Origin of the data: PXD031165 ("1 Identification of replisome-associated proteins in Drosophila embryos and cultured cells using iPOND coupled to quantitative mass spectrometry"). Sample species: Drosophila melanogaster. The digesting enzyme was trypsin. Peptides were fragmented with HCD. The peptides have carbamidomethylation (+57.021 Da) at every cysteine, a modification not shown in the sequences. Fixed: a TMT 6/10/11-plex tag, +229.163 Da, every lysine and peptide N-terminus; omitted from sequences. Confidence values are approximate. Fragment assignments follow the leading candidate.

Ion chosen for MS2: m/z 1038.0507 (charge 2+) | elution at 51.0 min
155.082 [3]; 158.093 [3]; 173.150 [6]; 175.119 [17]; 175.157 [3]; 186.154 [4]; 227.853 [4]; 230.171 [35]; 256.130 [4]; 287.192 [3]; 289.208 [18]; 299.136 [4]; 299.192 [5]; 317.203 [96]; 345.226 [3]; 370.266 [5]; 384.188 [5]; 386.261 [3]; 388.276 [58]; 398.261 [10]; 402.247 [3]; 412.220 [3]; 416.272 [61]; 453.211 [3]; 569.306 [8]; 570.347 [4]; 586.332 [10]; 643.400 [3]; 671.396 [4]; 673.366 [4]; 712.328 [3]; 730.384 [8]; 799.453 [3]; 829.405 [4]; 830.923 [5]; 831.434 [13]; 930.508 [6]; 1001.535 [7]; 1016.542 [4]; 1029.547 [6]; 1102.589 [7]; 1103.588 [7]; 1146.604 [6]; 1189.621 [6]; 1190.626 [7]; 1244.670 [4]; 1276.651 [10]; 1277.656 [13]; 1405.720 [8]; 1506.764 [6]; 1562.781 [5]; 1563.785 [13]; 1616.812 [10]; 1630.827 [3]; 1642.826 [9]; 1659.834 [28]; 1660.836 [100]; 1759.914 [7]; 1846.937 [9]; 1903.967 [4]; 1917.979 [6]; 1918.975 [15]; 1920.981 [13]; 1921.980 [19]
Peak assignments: 175.12 [y1]; 345.23 [y3]; 402.25 [y4]; 586.33 [y6]; 673.37 [y7]; 730.38 [y8]; 831.43 [y9]; 930.51 [y10]; 1001.54 [y11]; 1102.59 [y12]; 1189.62 [y13]; 1276.65 [y14]; 1562.78 [y17]; 1659.83 [y18]; 317.20 [b1]; 416.27 [b2]; 570.35 [b4]; 671.40 [b5]; 799.45 [b6]; 1244.67 [b11]; 158.09 [y1-NH3]; 569.31 [y6-NH3]; 398.26 [b2-H2O]; 289.21 [a1]; 388.28 [a2]; 643.40 [a5]; 1029.55 [precursor-NH3(2+)]; 155.08 [int(PG)]; 256.13 [int(PGT)]; 299.14 [int(PSGG)]; 384.19 [int(PGTQ)]; 412.22 [int(PSGGI)]; 230.17 [cleaved tag]; 1103.59 [y12 M+1]; 1190.63 [y13 M+1]; 1277.66 [y14 M+1]
Proposed peptide: SVPGTQSSTAVTGSPSGGIR - 0.99
Chemical formula: C83[13C]4H148N25[15N]O32
Calculated mass: 2074.0858 Da
Error: +0.5 ppm
Measured neutral mass: 2074.087 Da